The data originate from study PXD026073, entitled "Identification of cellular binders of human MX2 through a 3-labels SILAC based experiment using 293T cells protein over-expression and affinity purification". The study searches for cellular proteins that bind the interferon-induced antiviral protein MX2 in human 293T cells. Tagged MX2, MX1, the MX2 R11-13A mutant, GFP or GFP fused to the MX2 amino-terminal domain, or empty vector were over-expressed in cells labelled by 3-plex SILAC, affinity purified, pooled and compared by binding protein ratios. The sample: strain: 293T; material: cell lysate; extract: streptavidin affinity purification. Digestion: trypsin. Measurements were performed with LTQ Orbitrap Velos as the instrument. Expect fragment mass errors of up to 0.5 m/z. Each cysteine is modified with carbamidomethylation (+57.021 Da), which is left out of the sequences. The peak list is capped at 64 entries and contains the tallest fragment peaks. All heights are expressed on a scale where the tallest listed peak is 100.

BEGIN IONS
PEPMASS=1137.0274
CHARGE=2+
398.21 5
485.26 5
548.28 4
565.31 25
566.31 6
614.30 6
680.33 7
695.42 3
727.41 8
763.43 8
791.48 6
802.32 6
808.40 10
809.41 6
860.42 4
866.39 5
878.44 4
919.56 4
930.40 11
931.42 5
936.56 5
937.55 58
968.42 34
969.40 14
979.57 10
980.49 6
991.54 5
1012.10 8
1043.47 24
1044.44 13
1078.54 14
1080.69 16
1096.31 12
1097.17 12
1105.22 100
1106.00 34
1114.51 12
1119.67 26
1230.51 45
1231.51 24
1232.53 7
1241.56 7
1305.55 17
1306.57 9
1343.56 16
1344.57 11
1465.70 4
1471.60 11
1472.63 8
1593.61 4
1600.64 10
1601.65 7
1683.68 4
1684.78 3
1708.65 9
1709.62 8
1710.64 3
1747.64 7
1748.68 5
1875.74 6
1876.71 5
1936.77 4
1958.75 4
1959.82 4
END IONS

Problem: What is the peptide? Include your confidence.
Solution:
* LHFQM[+15.9949]EQIVYCQDQVYR, 99%

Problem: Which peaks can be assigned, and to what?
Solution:
| m/z | ion |
|---|---|
| 565.31 | y4 |
| 680.33 | y5 |
| 808.40 | y6 |
| 968.42 | y7 |
| 1230.51 | y9 |
| 1343.56 | y10 |
| 1471.60 | y11 |
| 1600.64 | y12 |
| 1747.64 | y13 |
| 1875.74 | y14 |
| 1012.10 | y15^2 |
| 1080.69 | y16^2 |
| 398.21 | b3 |
| 802.32 | b6 |
| 930.40 | b7 |
| 1043.47 | b8 |
| 1305.55 | b10 |
| 1465.70 | b11 |
| 1593.61 | b12 |
| 1708.65 | b13 |
| 548.28 | y4-NH3 |
| 791.48 | y6-NH3 |
| 727.41 | y11-H2O^2 |
| 1114.51 | a9 or y8-NH3 |
| 809.41 | y6 13C |
| 931.42 | b7 13C |
| 969.40 | y7 13C |
| 1044.44 | b8 13C |
| 1231.51 | y9 13C |
| 1306.57 | b10 13C |
| 1344.57 | y10 13C |
| 1472.63 | y11 13C |
| 1601.65 | y12 13C |
| 1709.62 | b13 13C |
| 1748.68 | y13 13C |
| 1876.71 | y14 13C |

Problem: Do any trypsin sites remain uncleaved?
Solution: Missed cleavages: none.

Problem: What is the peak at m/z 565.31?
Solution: At m/z 565.31: y4, corresponding to the last 4 residues (QVYR), charge 1+.

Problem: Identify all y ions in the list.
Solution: y4, y5, y6, y7, y9, y10, y11, y12, y13, y14, y15 and y16.

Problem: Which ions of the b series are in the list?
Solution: b3, b6, b7, b8, b10, b11, b12 and b13.